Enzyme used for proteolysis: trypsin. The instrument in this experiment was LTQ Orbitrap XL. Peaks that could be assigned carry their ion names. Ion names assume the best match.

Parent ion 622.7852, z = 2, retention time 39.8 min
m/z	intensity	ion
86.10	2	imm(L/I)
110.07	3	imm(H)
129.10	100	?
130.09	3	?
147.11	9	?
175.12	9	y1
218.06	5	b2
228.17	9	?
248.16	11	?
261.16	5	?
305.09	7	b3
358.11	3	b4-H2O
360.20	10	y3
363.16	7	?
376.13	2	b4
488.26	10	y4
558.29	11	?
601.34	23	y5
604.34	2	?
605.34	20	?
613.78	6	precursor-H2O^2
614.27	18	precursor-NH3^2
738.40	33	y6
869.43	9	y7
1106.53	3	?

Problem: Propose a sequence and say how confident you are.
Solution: C(cam)GSAMHLQGQR (0.99)

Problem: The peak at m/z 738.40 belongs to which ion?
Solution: The peak at m/z 738.40 is assigned to y6, which represents the last 6 residues (HLQGQR), charge 1+.

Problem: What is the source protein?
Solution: Recombinase-related protein (PP_1118, Q88NT6), residues 317 to 327.

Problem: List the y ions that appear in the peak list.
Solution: y1, y3, y4, y5, y6 and y7.

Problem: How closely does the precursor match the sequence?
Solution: From the calculated m/z, 622.7848, an error of +0.7 ppm follows.